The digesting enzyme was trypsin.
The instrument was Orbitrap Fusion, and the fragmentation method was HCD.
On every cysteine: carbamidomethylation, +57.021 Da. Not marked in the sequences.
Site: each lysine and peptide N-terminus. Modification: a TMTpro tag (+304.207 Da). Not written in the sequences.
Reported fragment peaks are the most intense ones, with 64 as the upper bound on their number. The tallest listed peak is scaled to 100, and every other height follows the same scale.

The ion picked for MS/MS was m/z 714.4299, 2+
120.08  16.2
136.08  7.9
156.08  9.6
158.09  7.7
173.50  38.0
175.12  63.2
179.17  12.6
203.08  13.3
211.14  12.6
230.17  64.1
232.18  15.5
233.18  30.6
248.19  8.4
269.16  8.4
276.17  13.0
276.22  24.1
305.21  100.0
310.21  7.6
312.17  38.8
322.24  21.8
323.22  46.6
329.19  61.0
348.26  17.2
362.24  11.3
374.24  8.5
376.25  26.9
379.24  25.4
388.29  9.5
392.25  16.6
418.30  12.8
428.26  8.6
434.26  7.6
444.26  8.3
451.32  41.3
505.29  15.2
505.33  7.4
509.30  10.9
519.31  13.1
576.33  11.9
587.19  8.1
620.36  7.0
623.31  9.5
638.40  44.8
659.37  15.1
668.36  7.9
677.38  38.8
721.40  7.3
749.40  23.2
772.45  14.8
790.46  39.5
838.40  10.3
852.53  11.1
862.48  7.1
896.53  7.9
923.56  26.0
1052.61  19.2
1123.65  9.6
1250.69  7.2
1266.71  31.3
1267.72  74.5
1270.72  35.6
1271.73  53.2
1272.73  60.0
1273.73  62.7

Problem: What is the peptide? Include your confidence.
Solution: AEATIPLVPGR [near certain, 99%]

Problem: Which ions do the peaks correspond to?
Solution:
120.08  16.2 ?
136.08  7.9 ?
156.08  9.6 ?
158.09  7.7 y1-NH3
173.50  38.0 ?
175.12  63.2 y1
179.17  12.6 ?
203.08  13.3 ?
211.14  12.6 ?
230.17  64.1 ?
232.18  15.5 ?
233.18  30.6 ?
248.19  8.4 ?
269.16  8.4 ?
276.17  13.0 ?
276.22  24.1 ?
305.21  100.0 intact tag
310.21  7.6 PLV internal
312.17  38.8 y3-NH3
322.24  21.8 ?
323.22  46.6 ?
329.19  61.0 y3
348.26  17.2 a1
362.24  11.3 ?
374.24  8.5 ?
376.25  26.9 b1
379.24  25.4 ?
388.29  9.5 ?
392.25  16.6 ?
418.30  12.8 ?
428.26  8.6 y4
434.26  7.6 ?
444.26  8.3 ?
451.32  41.3 ?
505.29  15.2 b2
505.33  7.4 ?
509.30  10.9 ?
519.31  13.1 ?
576.33  11.9 b3
587.19  8.1 ?
620.36  7.0 ?
623.31  9.5 ?
638.40  44.8 y6
659.37  15.1 b4-H2O
668.36  7.9 ?
677.38  38.8 b4
721.40  7.3 ?
749.40  23.2 ?
772.45  14.8 b5-H2O
790.46  39.5 b5
838.40  10.3 ?
852.53  11.1 y8
862.48  7.1 ?
896.53  7.9 ?
923.56  26.0 y9
1052.61  19.2 y10
1123.65  9.6 ?
1250.69  7.2 ?
1266.71  31.3 ?
1267.72  74.5 ?
1270.72  35.6 ?
1271.73  53.2 ?
1272.73  60.0 ?
1273.73  62.7 ?

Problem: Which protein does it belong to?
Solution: NEDD4 family-interacting protein 1 (Ndfip1, Q5U2S1), residues 84 to 94.

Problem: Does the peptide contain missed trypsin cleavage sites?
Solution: No, none.

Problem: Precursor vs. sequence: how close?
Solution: The calculated value is m/z 714.4307, and the resulting error is -1.1 ppm.